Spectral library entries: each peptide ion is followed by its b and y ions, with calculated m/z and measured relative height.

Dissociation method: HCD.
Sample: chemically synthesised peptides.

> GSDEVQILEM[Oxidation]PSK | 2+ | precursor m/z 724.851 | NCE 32
145.0608|6% b2+
147.1128|12% y1+
234.1448|14% y2+
260.0877|31% b3+
331.1976|100% y3+
389.1303|58% b4+
478.2330|41% y4+
488.1987|23% b5+
607.2756|42% y5+
616.2573|6% b6+
720.3597|76% y6+
729.3414|8% b7+
833.4437|54% y7+
961.5023|60% y8+
1060.5707|20% y9+
1189.6133|3% y10+

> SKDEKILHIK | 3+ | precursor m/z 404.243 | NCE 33
147.1128|97% y1+
199.1315|9% y3++
216.1343|57% b2+
255.6736|7% y4++
260.1969|67% y2+
294.6530|3% b5++
312.2156|6% y5++
331.1612|70% b3+
351.1951|7% b6++
376.2631|18% y6++
397.2558|91% y3+
407.7371|2% b7++
440.7844|9% y7++
460.2038|22% b4+
476.2665|11% b8++
498.2979|29% y8++
510.3398|100% y4+
562.3453|8% y9++
588.2988|20% b5+
623.4239|63% y5+
701.3828|8% b6+
751.5189|12% y6+
814.4669|4% b7+
880.5615|3% y7+
951.5258|2% b8+
995.5884|3% y8+

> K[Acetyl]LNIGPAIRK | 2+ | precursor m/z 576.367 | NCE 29
147.1128|7% y1+
284.1969|39% b2+
303.2139|9% y2+
398.2398|49% b3+
416.2980|1% y3+
434.7718|12% y8++
491.3138|5% y9++
503.3138|1% b9++
511.3239|21% b4+
568.3453|7% b5+
584.3879|31% y5+
641.4093|100% y6+
754.4934|31% y7+
868.5363|100% y8+
981.6204|15% y9+
1005.6204|3% b9+

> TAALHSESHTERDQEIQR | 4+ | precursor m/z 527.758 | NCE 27
173.0921|25% b2+
244.1292|14% b3+
437.8849|2% y10+++
466.8955|11% y11+++
521.9097|5% b14+++
538.9204|11% y13+++
584.6067|57% y14+++
587.7942|11% y9++
622.3014|20% y15+++
645.9804|100% y16+++
669.6595|20% y17+++
699.8397|5% y11++
710.3468|2% b7+
764.3610|2% y12++
807.8770|11% y13++
876.4064|2% y14++

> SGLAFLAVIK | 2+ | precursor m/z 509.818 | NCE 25
145.0608|6% b2+
147.1128|6% y1+
258.1448|53% b3+
260.1969|7% y2+
329.1819|19% b4+
345.7311|2% y6++
359.2653|5% y3+
381.2496|2% y7++
430.3024|11% y4+
437.7917|12% y8++
476.2504|5% b5+
543.3865|21% y5+
589.3344|2% b6+
660.3715|2% b7+
690.4549|76% y6+
759.4399|3% b8+
761.4920|100% y7+
874.5760|8% y8+
931.5975|3% y9+

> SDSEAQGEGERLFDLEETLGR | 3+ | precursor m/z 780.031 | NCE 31
175.1190|19% y1+
203.0663|27% b2+
232.1404|4% y2+
290.0983|13% b3+
345.2245|3% y3+
419.1409|9% b4+
446.2722|8% y4+
490.1780|5% b5+
540.2720|2% y9++
575.3148|12% y5+
674.8646|8% y11++
704.3574|13% y6+
739.3859|4% y12++
767.8966|35% y13++
817.4414|30% y7+
832.4179|17% y14++
860.9286|100% y15++
924.9579|51% y16++
932.4683|10% y8+
960.4765|63% y17++
1024.9978|14% y18++
1068.5138|28% y19++
1079.5367|8% y9+
1126.0273|3% y20++
1192.6208|5% y10+